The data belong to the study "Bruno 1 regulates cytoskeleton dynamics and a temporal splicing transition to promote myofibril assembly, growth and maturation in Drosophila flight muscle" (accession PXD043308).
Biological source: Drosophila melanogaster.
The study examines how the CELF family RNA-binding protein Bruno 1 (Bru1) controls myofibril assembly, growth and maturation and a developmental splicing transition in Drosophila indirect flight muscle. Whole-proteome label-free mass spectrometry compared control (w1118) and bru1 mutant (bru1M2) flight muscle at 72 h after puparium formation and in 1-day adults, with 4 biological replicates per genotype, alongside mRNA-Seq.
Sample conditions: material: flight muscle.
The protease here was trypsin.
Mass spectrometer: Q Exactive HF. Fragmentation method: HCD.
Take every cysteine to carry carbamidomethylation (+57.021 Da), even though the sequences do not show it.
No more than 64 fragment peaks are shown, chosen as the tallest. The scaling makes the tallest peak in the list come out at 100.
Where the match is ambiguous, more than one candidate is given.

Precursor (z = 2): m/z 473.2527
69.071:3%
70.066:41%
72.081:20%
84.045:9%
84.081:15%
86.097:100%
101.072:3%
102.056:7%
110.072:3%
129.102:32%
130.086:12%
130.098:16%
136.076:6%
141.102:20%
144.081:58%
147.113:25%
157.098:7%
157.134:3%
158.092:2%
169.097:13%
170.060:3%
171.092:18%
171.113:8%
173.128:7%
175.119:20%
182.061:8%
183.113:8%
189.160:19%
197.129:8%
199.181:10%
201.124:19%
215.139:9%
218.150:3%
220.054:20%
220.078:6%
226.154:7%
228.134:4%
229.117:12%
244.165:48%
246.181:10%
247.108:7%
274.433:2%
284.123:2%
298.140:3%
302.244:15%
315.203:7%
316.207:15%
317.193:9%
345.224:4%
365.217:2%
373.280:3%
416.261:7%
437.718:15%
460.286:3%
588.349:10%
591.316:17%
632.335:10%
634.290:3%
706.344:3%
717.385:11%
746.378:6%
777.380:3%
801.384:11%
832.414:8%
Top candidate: IDEGAATLR
P(correct): 99%
Also possible: n/a
Molecular formula: C39H68N12O15
Calculated mass: 944.4927 Da
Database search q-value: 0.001
Source protein: Probable glutamine--tRNA ligase (GlnRS, Q9Y105)
Location: 398-406
Residues the ladder does not order: G4-A5, A6-L8
Interpreted peaks:
84.045  imm E-18
86.097  imm L/I
102.056  imm E
158.092  y1-17
175.119  y1
201.124  a2
229.117  b2
460.286  y4
588.349  y6
717.385  y7
832.414  y8